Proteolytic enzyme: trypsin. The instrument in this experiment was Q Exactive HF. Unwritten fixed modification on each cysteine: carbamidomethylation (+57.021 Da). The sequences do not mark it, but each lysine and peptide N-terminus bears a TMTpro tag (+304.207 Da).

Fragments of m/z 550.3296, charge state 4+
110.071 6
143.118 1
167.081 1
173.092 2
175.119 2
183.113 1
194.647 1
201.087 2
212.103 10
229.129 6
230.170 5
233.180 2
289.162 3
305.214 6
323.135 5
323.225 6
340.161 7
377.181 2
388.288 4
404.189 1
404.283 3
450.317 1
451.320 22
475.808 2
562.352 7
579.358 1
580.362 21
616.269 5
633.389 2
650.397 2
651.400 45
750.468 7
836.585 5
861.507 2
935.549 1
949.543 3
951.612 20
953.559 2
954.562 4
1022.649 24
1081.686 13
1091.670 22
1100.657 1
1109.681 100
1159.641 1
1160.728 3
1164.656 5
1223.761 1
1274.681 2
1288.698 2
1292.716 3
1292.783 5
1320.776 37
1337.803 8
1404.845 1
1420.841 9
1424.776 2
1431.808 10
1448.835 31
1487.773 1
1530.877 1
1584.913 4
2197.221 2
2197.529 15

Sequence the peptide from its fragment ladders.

Precursor: m/z 550.3296; charge: 4+; neutral mass: 2197.289 Da.

y series read C-terminus first; origin at water plus a proton (19.018):
y1 451.320: +432.302 = K(+304.21)
y2 580.362: +129.042 = E
y3 651.400: +71.038 = A
y4 750.468: +99.068 = V
From the final y ion to the full peptide (MH+): 1447.83 = residues not identified by this step

b ions: N-terminus first, starting mass one proton (1.007):
b1 404.283: +403.276 = V with the terminal +304.21
b2 836.585: +432.302 = K(+304.21)
b3 951.612: +115.027 = D
b4 1022.649: +71.037 = A
b5 1109.681: +87.032 = S
b7 1320.776: +211.095 = a mass that would fit N + P
b8 1448.835: +128.059 = Q

Putting the steps together: VKDAS[211.095]QVAEK. This is not a full sequence.

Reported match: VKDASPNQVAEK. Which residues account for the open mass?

PN weighs 211.096, for the gap of 211.095.
Whole peptide: calculated 2197.289 Da, measured 2197.289.

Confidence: high, 99%
Labelled peaks:
  173.092 internal AE-CO
  201.087 internal AE
  212.103 internal PN
  305.214 cleaved tag
  340.161 internal PNQ
  404.283 b1
  451.320 y1
  562.352 y2-H2O
  580.362 y2
  633.389 y3-H2O
  651.400 y3
  750.468 y4
  836.585 b2
  861.507 y5-NH3
  951.612 b3
  1022.649 b4
  1081.686 a5
  1091.670 b5-H2O
  1109.681 b5
  1292.783 a7
  1320.776 b7
  1420.841 a8
  1431.808 b8-NH3
  1448.835 b8
  1530.877 b9-NH3